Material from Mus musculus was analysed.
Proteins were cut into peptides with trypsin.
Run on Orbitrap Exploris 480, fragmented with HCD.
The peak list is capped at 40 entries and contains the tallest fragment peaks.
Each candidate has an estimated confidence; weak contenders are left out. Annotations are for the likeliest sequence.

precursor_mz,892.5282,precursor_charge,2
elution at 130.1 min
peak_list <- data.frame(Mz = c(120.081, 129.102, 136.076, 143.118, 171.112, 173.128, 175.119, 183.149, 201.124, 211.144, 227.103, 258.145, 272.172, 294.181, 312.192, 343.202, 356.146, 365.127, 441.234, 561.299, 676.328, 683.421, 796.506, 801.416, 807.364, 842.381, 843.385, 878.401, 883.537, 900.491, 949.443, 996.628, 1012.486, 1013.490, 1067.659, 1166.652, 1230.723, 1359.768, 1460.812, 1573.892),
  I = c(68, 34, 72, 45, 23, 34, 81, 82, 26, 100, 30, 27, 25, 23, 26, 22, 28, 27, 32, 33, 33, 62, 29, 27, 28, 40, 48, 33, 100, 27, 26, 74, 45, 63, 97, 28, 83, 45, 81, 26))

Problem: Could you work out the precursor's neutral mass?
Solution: A neutral mass of 1783.042 Da follows from (m/z − 1.00728) × 2.

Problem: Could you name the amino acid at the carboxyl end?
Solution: R, arginine.

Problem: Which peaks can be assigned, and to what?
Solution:
m/z 175.119: y1
m/z 272.172: y2
m/z 683.421: y7
m/z 796.506: y8
m/z 883.537: y9
m/z 996.628: y10
m/z 1067.659: y11
m/z 1230.723: y12
m/z 1359.768: y13
m/z 1460.812: y14
m/z 1573.892: y15
m/z 211.144: b2
m/z 183.149: a2
m/z 173.128: internal LS-CO
m/z 201.124: internal LS
m/z 258.145: internal SLG
m/z 294.181: internal PIT-H2O
m/z 312.192: internal PIT
m/z 441.234: internal PITE
m/z 136.076: immonium Y

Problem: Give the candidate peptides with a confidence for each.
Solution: LPITEYALSLGLAVAPR (0.90)
Probable second peptide in the scan: AVDWIFSHIDDLDAEAAMDISEGR (3+), giving b2 171.112, y5 561.299, y6 676.328, y7 807.364, y8 878.401, y9 949.443